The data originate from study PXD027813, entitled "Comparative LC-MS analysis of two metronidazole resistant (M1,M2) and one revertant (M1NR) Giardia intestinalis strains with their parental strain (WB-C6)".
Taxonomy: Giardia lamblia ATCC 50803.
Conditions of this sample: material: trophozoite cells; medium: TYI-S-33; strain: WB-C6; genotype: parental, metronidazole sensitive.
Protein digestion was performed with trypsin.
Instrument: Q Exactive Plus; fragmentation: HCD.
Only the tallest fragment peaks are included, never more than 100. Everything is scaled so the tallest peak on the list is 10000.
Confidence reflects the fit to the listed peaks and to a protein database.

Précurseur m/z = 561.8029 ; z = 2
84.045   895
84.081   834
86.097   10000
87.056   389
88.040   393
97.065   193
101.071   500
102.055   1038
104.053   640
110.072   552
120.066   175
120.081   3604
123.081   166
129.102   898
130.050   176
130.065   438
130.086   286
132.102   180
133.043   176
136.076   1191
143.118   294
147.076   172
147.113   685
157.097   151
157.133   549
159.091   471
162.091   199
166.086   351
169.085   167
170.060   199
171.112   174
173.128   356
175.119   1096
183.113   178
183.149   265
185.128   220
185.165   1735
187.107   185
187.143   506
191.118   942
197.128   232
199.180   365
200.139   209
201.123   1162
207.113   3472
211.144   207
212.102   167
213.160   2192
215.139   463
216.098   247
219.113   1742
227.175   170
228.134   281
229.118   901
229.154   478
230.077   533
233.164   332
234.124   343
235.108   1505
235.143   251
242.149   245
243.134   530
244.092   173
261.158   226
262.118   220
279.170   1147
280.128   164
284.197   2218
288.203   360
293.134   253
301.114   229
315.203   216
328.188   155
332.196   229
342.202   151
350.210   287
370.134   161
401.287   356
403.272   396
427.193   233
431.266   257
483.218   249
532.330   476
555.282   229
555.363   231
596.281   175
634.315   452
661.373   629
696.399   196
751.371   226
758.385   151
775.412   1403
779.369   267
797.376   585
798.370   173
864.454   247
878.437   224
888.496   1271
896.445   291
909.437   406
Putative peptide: SFLNEMLIR (confidence 0.99)
Modifications: none; Chemical formula: C50H83N13O14S; Theoretical neutral mass: 1121.5903 Da; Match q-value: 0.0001; Neutral mass: 1121.591 Da; Residues the ladder does not order: S1-F2
Matched peaks: imm(L/I) at 86.097; imm(F) at 120.081; a2 at 207.113; b2 at 235.108; y6 at 775.412; y7 at 888.496; y1 at 175.119; imm(E) at 102.055; imm(E-H2O) at 84.045; imm(M) at 104.053; y5 at 661.373; y4 at 532.330; imm(N) at 87.056; y2 at 288.203; y3 at 401.287; y6-NH3 at 758.385